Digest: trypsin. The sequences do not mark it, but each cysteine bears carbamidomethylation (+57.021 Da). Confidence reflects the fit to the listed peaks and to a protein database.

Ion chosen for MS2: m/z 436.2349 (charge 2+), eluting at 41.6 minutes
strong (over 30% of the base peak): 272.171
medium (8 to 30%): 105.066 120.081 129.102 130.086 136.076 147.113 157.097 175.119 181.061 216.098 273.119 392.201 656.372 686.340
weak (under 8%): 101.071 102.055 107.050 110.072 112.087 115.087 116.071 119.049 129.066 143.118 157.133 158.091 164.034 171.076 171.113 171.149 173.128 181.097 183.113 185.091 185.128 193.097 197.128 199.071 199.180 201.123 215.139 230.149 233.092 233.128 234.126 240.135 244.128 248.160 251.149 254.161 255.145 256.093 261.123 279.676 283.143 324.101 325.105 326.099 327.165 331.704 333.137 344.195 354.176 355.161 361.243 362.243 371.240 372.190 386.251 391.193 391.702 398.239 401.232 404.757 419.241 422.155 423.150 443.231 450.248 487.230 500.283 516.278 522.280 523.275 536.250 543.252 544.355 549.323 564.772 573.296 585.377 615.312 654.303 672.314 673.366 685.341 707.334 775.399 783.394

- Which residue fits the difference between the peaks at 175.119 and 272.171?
  The gap amounts to 97.052; the matching residue is proline (P) at residue mass 97.053.

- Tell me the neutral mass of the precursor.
  870.455 Da; that is (m/z − 1.00728) times 2.

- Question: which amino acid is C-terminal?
  R, arginine.

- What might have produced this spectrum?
  - SQGVLDPR (98%)

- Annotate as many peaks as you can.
  175.119: y1
272.171: y2
500.283: y4
656.372: y6
216.098: b2
273.119: b3
372.190: b4
158.091: y1-NH3
254.161: y2-H2O
255.145: y2-NH3
199.071: b2-NH3
256.093: b3-NH3
354.176: b4-H2O
355.161: b4-NH3
344.195: a4
398.239: int. QGVL
101.071: immonium Q
112.087: immonium R-NH3